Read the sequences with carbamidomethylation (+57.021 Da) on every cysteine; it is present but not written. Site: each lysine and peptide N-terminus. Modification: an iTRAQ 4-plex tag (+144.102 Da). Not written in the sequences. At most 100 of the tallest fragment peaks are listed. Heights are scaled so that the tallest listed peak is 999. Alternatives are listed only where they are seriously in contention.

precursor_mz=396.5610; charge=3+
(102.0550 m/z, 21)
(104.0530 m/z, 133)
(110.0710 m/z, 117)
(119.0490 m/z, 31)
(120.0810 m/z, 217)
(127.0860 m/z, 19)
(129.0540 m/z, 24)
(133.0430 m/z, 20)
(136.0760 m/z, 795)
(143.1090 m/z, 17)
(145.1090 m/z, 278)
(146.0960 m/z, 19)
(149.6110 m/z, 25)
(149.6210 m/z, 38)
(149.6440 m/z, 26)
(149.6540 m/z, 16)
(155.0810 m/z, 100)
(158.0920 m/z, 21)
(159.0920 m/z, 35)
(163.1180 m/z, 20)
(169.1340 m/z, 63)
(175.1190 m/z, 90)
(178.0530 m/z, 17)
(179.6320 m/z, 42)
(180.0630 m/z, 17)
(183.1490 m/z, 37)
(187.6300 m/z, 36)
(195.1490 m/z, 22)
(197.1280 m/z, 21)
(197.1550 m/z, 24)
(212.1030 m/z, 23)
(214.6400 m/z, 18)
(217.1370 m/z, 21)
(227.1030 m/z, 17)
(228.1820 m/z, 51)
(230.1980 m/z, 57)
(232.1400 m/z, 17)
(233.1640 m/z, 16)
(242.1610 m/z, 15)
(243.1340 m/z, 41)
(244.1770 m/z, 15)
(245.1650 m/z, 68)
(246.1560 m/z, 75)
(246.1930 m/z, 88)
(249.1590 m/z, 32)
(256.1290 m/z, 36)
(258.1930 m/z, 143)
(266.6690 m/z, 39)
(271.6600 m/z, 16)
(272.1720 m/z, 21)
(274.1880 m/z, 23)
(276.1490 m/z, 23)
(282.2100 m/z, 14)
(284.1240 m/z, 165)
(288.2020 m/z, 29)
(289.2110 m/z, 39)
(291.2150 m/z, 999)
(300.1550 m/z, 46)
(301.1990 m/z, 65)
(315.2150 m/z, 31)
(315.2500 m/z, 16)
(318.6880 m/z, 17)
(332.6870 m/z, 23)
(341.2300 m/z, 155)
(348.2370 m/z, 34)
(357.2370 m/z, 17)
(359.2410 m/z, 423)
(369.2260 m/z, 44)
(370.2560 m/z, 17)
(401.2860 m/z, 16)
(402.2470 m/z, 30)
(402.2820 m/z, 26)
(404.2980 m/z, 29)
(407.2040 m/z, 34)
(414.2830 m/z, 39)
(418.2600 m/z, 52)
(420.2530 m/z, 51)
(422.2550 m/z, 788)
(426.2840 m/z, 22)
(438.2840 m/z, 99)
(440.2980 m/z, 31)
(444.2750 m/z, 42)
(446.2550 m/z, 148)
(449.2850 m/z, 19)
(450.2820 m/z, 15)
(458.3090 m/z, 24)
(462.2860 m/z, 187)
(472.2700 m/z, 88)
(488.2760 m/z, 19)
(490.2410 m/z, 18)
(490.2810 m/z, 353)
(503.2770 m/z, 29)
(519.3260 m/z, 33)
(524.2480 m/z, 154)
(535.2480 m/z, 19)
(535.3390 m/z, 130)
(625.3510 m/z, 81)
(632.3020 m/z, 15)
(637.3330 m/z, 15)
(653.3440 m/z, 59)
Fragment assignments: 291.2150: y1, 422.2550: y2, 535.3390: y3, 258.1930: b1, 359.2410: b2, 490.2810: b3, 653.3440: b4, 274.1880: y1-NH3, 341.2300: b2-H2O, 472.2700: b3-H2O, 230.1980: a1, 462.2860: a3, 625.3510: a4, 104.0530: imm. M, 136.0760: imm. Y, 145.1090: intact tag
Top candidate: ITMYLMK
Est. probability: 0.90
Mass error: -7.2 ppm
Explained intensity: 59%
Bonds covered: 6 of 6
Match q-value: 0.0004
Organism: Mus musculus
Observed mass: 1186.661 Da
Order taken from the database: none

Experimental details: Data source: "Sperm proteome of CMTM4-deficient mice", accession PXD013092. Organism of origin: Mus musculus. Sample conditions: material: sperm; itraq mix: Cmtm4 knockout and wild type. Protein cleavage by trypsin. Note that the instrument was Q Exactive.